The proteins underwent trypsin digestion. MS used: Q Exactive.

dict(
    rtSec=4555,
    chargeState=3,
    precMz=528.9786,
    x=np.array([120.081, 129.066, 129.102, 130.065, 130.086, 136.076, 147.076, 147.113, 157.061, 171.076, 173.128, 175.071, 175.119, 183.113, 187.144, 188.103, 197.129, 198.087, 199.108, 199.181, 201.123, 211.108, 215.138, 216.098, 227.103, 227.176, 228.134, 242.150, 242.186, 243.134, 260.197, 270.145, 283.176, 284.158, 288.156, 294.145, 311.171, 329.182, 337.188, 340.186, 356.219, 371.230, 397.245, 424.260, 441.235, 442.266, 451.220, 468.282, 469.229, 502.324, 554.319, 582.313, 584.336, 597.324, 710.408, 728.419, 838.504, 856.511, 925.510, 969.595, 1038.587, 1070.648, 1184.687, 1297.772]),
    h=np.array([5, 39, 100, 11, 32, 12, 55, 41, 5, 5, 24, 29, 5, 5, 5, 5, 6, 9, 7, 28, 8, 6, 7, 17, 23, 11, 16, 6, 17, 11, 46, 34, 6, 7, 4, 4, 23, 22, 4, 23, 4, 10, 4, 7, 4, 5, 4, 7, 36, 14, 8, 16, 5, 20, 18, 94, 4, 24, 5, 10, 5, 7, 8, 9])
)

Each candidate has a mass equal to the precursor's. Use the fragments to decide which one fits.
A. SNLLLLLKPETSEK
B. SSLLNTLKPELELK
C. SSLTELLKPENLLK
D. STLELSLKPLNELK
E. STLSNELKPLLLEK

Select B (SSLLNTLKPELELK). Matched b and y ions per candidate: 1 for A, 11 for B, 6 for C, 2 for D and 2 for E.

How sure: confident, 99%
Fragment ions:
147.113 y1+
260.197 y2+
502.324 y4+
728.419 y6+
856.511 y7+
969.595 y8+
1070.648 y9+
1184.687 y10+
1297.772 y11+
175.071 b2+
288.156 b3+
129.102 y1-H2O+
130.086 y1-NH3+
242.186 y2-H2O+
371.230 y3-H2O+
710.408 y6-H2O+
838.504 y7-H2O+
584.336 y10-NH3++
157.061 b2-H2O+
270.145 b3-H2O+
147.076 a2+
173.128 internal-SL-CO
183.113 internal-SL-H2O
187.144 internal-TL-CO
188.103 internal-NT-CO
197.129 internal-TL-H2O
198.087 internal-NT-H2O
199.108 internal-PE-CO
199.181 internal-LL-CO
201.123 internal-SL
215.138 internal-TL
216.098 internal-NT
227.103 internal-PE
227.176 internal-LL
228.134 internal-LN
243.134 internal-EL
311.171 internal-LNT-H2O
329.182 internal-LNT
340.186 internal-PEL
356.219 internal-LEL
442.266 internal-LLNT
468.282 internal-LKPE
469.229 internal-PELE
582.313 internal-PELEL